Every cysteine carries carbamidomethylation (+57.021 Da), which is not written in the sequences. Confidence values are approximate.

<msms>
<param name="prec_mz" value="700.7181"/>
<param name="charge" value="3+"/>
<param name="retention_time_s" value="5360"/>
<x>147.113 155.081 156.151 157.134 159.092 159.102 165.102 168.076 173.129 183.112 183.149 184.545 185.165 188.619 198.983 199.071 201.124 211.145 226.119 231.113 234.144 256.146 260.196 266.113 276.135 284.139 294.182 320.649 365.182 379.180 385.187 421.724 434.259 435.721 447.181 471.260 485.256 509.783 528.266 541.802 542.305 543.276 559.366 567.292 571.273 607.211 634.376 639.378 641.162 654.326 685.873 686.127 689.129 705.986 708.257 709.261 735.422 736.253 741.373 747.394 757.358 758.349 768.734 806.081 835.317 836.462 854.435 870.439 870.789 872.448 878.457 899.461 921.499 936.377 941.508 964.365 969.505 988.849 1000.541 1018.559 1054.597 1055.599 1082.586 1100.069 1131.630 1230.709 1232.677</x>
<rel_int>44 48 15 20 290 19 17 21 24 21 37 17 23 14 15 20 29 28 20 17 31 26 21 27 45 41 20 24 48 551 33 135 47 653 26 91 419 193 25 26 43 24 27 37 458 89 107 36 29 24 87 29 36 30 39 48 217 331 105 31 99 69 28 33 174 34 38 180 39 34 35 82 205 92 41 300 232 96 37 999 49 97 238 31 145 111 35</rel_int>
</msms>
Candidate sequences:
#1 [Carbamyl]-ARYHWLVLPWTSISSLK | 99%
Modified residues: carbamylation on the N-terminus | Mass error: +0.4 ppm | Matched intensity: 65% | Cleavages seen: 11 of 16 | Protein's organism: Homo sapiens | Neutral mass: 2099.132 Da | Order not shown by the fragments: A1-H4, S12-I13
Annotation: [(147.113, "y1+"), (260.196, "y2+"), (434.259, "y4+"), (634.376, "y6+"), (735.422, "y7+"), (921.499, "y8+"), (1018.559, "y9+"), (509.783, "y9++"), (1131.630, "y10+"), (1230.709, "y11+"), (571.273, "b4+"), (757.358, "b5+"), (379.180, "b5++"), (870.439, "b6+"), (435.721, "b6++"), (969.505, "b7+"), (485.256, "b7++"), (1082.586, "b8+"), (541.802, "b8++"), (1000.541, "y9-H2O+"), (543.276, "a4+"), (941.508, "a7+"), (1054.597, "a8+"), (173.129, "internal SI-CO"), (183.112, "internal SI-H2O"), (183.149, "internal LP-CO"), (201.124, "internal SI"), (211.145, "internal LP"), (256.146, "internal PW-CO"), (284.139, "internal PW"), (385.187, "internal PWT"), (159.092, "imm. W")]

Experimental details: In terms of species, the sample is from Homo sapiens. Sample conditions: strain: U2OS; treatment: hydroxyurea; time: 2 h; extract: His10-SUMO-2 conjugate purification (denaturing). Cleaved with trypsin. The data were collected using HCD fragmentation.